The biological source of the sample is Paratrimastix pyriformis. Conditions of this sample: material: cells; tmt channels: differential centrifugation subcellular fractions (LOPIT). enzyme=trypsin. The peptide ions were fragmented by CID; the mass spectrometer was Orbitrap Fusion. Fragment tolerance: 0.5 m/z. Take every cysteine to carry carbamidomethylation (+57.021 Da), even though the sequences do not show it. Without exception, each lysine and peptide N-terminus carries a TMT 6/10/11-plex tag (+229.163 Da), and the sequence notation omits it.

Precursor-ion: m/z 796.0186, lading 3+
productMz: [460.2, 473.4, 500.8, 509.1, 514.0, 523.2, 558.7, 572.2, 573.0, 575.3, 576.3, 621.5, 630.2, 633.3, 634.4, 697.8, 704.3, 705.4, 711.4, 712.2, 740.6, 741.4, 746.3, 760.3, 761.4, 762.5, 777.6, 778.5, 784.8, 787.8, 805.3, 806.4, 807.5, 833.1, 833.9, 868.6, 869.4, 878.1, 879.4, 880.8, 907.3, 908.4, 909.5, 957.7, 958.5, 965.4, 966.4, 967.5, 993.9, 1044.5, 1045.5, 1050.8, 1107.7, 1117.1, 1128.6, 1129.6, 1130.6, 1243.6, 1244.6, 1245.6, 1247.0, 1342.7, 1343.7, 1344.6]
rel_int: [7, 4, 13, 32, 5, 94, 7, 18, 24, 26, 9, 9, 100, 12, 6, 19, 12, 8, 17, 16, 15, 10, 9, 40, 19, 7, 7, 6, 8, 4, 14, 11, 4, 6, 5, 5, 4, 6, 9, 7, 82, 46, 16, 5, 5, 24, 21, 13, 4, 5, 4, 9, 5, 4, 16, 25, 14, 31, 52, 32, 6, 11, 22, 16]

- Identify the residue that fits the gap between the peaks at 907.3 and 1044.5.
  Subtraction gives 137.2, which matches the residue mass of histidine (H) (137.1).

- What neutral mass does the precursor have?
  Take the m/z, subtract 1.00728, multiply what remains by 3, and you get 2385.034 Da.

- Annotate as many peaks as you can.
  473.4 is y4 | 633.3 is y5 | 704.3 is y6 | 805.3 is y7 | 965.4 is y8 | 1128.6 is y9 | 1243.6 is y10 | 1342.7 is y11 | 740.6 is y12^2+ | 460.2 is b2 | 575.3 is b3 | 760.3 is b5 | 907.3 is b6 | 1044.5 is b7 | 523.2 is b7^2+ | 572.2 is b8^2+ | 630.2 is b9^2+ | 711.4 is b10^2+ | 957.7 is b14^2+ | 879.4 is a6 | 576.3 is b3 isotope | 634.4 is y5 isotope | 761.4 is b5 isotope | 908.4 is b6 isotope | 1045.5 is b7 isotope

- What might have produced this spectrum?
  DDDANFHVDYCTACANLR
Confidence in the match: very high, 99%